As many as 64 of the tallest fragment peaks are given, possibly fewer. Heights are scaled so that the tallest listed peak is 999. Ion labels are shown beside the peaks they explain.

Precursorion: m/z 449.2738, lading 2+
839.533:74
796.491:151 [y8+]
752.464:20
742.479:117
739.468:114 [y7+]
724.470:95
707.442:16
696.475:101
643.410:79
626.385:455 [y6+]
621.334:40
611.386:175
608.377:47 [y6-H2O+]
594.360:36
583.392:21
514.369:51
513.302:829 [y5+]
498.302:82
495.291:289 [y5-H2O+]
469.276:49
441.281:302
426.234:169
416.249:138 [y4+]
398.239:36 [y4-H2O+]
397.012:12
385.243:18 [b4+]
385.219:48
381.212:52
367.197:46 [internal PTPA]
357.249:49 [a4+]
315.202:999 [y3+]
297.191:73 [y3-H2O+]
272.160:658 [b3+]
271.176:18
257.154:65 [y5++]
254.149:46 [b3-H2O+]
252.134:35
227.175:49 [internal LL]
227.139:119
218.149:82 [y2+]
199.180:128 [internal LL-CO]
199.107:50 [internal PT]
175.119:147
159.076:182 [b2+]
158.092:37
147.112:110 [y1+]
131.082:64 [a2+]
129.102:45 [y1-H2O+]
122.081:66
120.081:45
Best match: TGLLPTPAK
Confidence in the match: 99%
Modifications: none
Chemical formula: C41H72N10O12
Calculated monoisotopic mass: 896.5331 Da
Error: -0.1 ppm
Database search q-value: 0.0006
Protein: Dynein heavy chain (SS50377_15593, V6LJN2)
Measured neutral mass: 896.533 Da
Order not fixed by the main ion series: none

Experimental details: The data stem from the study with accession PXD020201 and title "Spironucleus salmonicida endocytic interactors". Sample from Spironucleus salmonicida. Conditions of this sample: extract: native anti-HA co-immunoprecipitation eluate. Proteins were digested with trypsin. Instrument: Orbitrap Fusion Lumos.